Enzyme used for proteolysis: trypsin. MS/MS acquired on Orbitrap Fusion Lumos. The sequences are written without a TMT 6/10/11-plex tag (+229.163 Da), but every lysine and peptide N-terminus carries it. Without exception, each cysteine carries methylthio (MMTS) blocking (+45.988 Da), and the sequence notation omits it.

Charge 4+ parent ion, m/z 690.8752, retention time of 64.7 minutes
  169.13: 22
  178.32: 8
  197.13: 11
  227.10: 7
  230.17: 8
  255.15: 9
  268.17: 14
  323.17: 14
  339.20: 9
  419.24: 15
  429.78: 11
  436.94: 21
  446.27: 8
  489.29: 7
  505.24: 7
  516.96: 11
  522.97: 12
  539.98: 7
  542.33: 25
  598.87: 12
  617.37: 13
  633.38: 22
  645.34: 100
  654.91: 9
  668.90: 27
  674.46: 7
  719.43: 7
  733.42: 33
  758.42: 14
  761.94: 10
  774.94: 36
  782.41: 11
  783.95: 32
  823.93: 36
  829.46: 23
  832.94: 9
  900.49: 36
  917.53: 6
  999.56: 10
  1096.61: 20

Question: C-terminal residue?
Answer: That is arginine (R).

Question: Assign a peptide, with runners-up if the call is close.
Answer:
  SKPSPQLS[+79.9663]AETPVAALPEFPR (prob. 0.98)

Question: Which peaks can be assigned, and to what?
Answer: 419.24 -> y3+ | 645.34 -> y5+ | 323.17 -> y5++ | 758.42 -> y6+ | 829.46 -> y7+ | 900.49 -> y8+ | 999.56 -> y9+ | 1096.61 -> y10+ | 674.46 -> b2+ | 429.78 -> b4++ | 542.33 -> b6++ | 598.87 -> b7++ | 782.41 -> b10++ | 832.94 -> b11++ | 255.15 -> y2-NH3+ | 633.38 -> b8-H3PO4++ | 668.90 -> b9-H3PO4++ | 733.42 -> b10-H3PO4++ | 783.95 -> b11-H3PO4++ | 823.93 -> b11-H2O++ | 917.53 -> b14-H3PO4++ | 169.13 -> int PV-CO | 197.13 -> int PV | 227.10 -> int PE | 268.17 -> int PVA | 339.20 -> int PQL | 230.17 -> cleaved tag

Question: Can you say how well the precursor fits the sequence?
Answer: theoretical_mz=690.8739; error=+1.9 ppm.

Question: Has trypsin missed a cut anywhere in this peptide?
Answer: No missed cleavages.